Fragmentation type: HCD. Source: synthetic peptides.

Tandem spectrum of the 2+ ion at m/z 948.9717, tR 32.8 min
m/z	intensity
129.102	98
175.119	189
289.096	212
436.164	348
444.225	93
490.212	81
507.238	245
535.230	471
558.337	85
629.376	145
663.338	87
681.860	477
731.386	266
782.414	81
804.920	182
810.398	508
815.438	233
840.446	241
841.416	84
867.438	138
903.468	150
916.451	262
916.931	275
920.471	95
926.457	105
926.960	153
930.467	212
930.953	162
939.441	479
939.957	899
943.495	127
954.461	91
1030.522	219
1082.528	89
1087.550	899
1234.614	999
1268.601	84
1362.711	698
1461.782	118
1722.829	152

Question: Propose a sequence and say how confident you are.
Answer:
1. GC[Carbamidomethyl]AFVKFGSQGEAQAAIR	99%

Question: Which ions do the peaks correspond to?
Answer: 175.12: y1; 289.10: b3; 436.16: b4; 507.24: a5; 535.23: b5; 558.34: y5; 629.38: y6; 681.86: y13++; 731.39: y14++; 804.92: y15++; 810.40: b7; 815.44: y8; 840.45: y16++; 920.47: y17++; 926.46: y9-NH3; 939.96: precursor-H2O++; 943.50: y9; 954.46: b9; 1030.52: y10; 1087.55: y11; 1234.61: y12; 1362.71: y13; 1461.78: y14; 1722.83: b17

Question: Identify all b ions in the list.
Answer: b3, b4, b5, b7, b9 and b17.

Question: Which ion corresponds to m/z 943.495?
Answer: The peak at m/z 943.495 is assigned to y9, which represents the last 9 residues (QGEAQAAIR), charge 1+.